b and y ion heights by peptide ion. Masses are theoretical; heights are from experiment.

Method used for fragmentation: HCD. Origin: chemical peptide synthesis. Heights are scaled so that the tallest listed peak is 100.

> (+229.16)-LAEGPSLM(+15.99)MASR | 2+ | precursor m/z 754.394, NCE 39
175.119, int 60 = y1
262.151, int 11 = y2
333.188, int 12 = y3
343.254, int 100 = b1
414.291, int 59 = b2
464.229, int 22 = y4
543.334, int 63 = b3
600.355, int 43 = b4
697.408, int 2 = b5
784.440, int 40 = b6
897.524, int 23 = b7
965.454, int 4 = y9
1044.560, int 4 = b8
1165.534, int 3 = y11

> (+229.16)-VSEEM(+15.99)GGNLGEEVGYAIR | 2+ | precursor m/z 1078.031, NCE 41
175.119, int 97 = y1
288.203, int 16 = y2
329.239, int 100 = b1
359.240, int 16 = y3
416.271, int 51 = b2
522.303, int 14 = y4
545.313, int 73 = b3
579.325, int 28 = y5
674.356, int 54 = b4
678.393, int 52 = y6
807.436, int 30 = y7
936.479, int 7 = y8
993.500, int 21 = y9
1106.584, int 9 = y10
1277.648, int 9 = y12
1334.670, int 19 = y13

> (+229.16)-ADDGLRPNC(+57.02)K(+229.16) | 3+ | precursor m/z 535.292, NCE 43
301.207, int 21 = b1
374.205, int 16 = y4²⁺
376.276, int 29 = y1
416.234, int 58 = b2
429.238, int 11 = b6²⁺
477.764, int 7 = b7²⁺
531.261, int 90 = b3
536.306, int 27 = y2
537.308, int 100 = y7²⁺
588.283, int 68 = b4
594.821, int 23 = y8²⁺
650.349, int 31 = y3
652.335, int 12 = y9²⁺
701.367, int 25 = b5
747.402, int 69 = y4

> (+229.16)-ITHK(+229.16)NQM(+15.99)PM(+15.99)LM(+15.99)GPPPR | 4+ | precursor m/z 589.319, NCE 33
175.119, int 5 = y1
233.642, int 10 = y4²⁺
272.172, int 7 = y2
291.184, int 3 = b3²⁺
335.671, int 5 = y6²⁺
343.254, int 3 = b1
351.559, int 8 = b5³⁺
369.224, int 15 = y3
392.213, int 4 = y7²⁺
394.245, int 65 = b6³⁺
443.257, int 100 = b7³⁺
466.277, int 33 = y4
469.813, int 13 = b4²⁺
475.608, int 22 = b8³⁺
514.257, int 33 = y9²⁺
523.299, int 80 = y5
524.619, int 74 = b9³⁺
526.834, int 18 = b5²⁺
562.314, int 25 = b10³⁺
581.361, int 2 = b3
587.775, int 2 = y10²⁺
590.864, int 46 = b6²⁺
611.326, int 8 = b11³⁺
630.333, int 5 = b12³⁺
664.381, int 65 = b7²⁺
670.334, int 29 = y6
671.341, int 11 = y15³⁺
783.418, int 19 = y7
786.426, int 8 = b9²⁺
842.968, int 4 = b10²⁺
930.454, int 2 = y8
1027.506, int 10 = y9

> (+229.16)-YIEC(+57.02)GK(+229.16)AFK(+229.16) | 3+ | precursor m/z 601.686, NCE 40
376.276, int 56 = y1
393.234, int 100 = b1
476.323, int 6 = y4²⁺
504.834, int 12 = y5²⁺
506.318, int 41 = b2
523.344, int 43 = y2
584.849, int 28 = y6²⁺
594.381, int 48 = y3
605.339, int 16 = b6²⁺
635.360, int 39 = b3
640.857, int 14 = b7²⁺
649.371, int 27 = y7²⁺
705.913, int 37 = y8²⁺
714.391, int 8 = b8²⁺
795.391, int 13 = b4
951.639, int 2 = y4
1008.661, int 7 = y5
1168.691, int 7 = y6
1209.670, int 2 = b6
1280.707, int 2 = b7
1297.734, int 5 = y7
1410.818, int 1 = y8

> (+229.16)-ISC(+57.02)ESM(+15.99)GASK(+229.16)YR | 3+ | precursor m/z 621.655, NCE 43
175.119, int 94 = y1
338.182, int 21 = y2
343.254, int 100 = b1
348.224, int 29 = y3²⁺
391.740, int 14 = y4²⁺
427.258, int 17 = y5²⁺
430.286, int 65 = b2
455.769, int 49 = y6²⁺
590.317, int 69 = b3
695.440, int 3 = y3
719.360, int 58 = b4
760.855, int 3 = y11²⁺
763.391, int 4 = b10²⁺
782.472, int 8 = y4
806.392, int 29 = b5
910.531, int 17 = y6

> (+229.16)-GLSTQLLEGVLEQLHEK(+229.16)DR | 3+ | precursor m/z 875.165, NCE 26
175.119, int 100 = y1
716.414, int 33 = b5
776.936, int 33 = y11²⁺
829.498, int 67 = b6
1225.189, int 100 = b18²⁺

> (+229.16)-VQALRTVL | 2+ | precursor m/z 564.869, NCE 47
132.102, int 8 = y1
231.170, int 13 = y2
329.239, int 44 = b1
399.263, int 24 = b5²⁺
449.787, int 5 = b6²⁺
457.297, int 77 = b2
488.319, int 10 = y4
499.321, int 3 = b7²⁺
528.334, int 100 = b3
601.403, int 3 = y5
641.418, int 43 = b4
672.440, int 10 = y6
800.499, int 14 = y7

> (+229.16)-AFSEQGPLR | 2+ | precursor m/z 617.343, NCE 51
175.119, int 100 = y1
288.203, int 4 = y2
301.207, int 93 = b1
385.256, int 11 = y3
442.277, int 15 = y4
448.276, int 70 = b2
535.308, int 66 = b3
570.336, int 14 = y5
664.350, int 52 = b4
699.378, int 3 = y6
786.410, int 6 = y7
792.409, int 19 = b5
849.430, int 11 = b6
933.479, int 3 = y8

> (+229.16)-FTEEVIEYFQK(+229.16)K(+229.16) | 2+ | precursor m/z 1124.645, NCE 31
376.276, int 54 = y1
377.239, int 54 = b1
478.286, int 25 = b2
607.329, int 50 = b3
650.887, int 10 = y6²⁺
707.429, int 9 = y7²⁺
733.534, int 47 = y2
736.371, int 83 = b4
756.963, int 13 = y8²⁺
821.484, int 17 = y9²⁺
835.440, int 100 = b5
861.592, int 48 = y3
886.006, int 11 = y10²⁺
936.530, int 28 = y11²⁺
937.011, int 71 = b11²⁺
948.524, int 79 = b6
1008.661, int 66 = y4
1077.567, int 91 = b7
1171.724, int 88 = y5
1240.630, int 48 = b8
1300.767, int 95 = y6
1387.698, int 23 = b9
1413.851, int 70 = y7
1512.919, int 32 = y8
1515.757, int 15 = b10
1641.962, int 22 = y9
1771.004, int 12 = y10
1872.052, int 21 = y11
1873.015, int 21 = b11

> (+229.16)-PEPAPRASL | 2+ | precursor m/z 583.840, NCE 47
132.102, int 16 = y1
219.134, int 15 = y2
290.171, int 2 = y3
439.258, int 15 = b6²⁺
456.266, int 100 = b2
518.293, int 3 = b8²⁺
543.325, int 23 = y5
553.318, int 23 = b3
614.362, int 5 = y6
624.355, int 75 = b4
711.415, int 96 = y7
721.408, int 3 = b5
840.457, int 4 = y8

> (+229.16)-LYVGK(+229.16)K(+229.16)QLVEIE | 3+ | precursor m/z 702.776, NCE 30
148.060, int 50 = y1
261.145, int 50 = y2
343.254, int 100 = b1
506.318, int 25 = b2
510.336, int 25 = b5²⁺
605.386, int 25 = b3
688.965, int 25 = b6²⁺
751.471, int 25 = y9²⁺
752.995, int 25 = b7²⁺
801.006, int 25 = y10²⁺
809.537, int 25 = b8²⁺
859.071, int 50 = b9²⁺
882.537, int 100 = y11²⁺
923.592, int 50 = b10²⁺

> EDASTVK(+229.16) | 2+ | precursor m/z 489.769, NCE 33
245.077, int 28 = b2
316.114, int 10 = b3
376.276, int 100 = y1
403.146, int 2 = b4
475.344, int 75 = y2
576.392, int 50 = y3
663.424, int 38 = y4
734.461, int 13 = y5

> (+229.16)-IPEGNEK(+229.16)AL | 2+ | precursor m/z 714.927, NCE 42
343.254, int 100 = b1
440.307, int 2 = b2
543.803, int 2 = y8²⁺
560.397, int 28 = y3
569.350, int 7 = b3
613.861, int 3 = b7²⁺
626.371, int 2 = b4
689.440, int 10 = y4
740.414, int 3 = b5
803.482, int 5 = y5
860.504, int 26 = y6
869.457, int 4 = b6
989.547, int 8 = y7
1086.599, int 70 = y8